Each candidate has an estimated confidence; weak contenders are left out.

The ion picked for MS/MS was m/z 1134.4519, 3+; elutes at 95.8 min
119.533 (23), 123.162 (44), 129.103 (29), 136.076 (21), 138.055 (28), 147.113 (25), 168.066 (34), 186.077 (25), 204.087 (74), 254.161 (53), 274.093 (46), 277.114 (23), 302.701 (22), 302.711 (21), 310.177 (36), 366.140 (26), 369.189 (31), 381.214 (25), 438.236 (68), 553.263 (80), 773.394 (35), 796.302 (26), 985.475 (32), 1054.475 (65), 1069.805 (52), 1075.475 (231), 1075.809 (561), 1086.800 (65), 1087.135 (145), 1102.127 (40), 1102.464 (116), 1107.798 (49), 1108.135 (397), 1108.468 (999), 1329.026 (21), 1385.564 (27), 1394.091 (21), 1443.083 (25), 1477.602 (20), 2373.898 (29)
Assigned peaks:
ion	m/z
y1	147.113
y2	310.177
y3	381.214
y4	438.236
y5	553.263
y13++	796.302
b2	254.161
b3	369.189
b6	773.394
b8	985.475
y1-H2O	129.103
immonium Y	136.076
Hits:
1. RPDIQYPDATDEDIT[+79.9663]SHM[+15.9949]ES[+79.9663]EELN[+0.9840]GAYK: 0.90
Elemental formula: C136H207N35O61P2S | Error: -0.8 ppm | Matched intensity: 12% | Neutral mass: 3400.334 Da | Residues the ladder does not order: R1-P2, I4-Y6, P7-D8, A9-T15, S16-L23

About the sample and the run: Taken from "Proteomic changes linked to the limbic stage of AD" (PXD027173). The sample analysed here came from Homo sapiens. Digestion was done with trypsin. Spectra were recorded on Q Exactive HF using HCD fragmentation.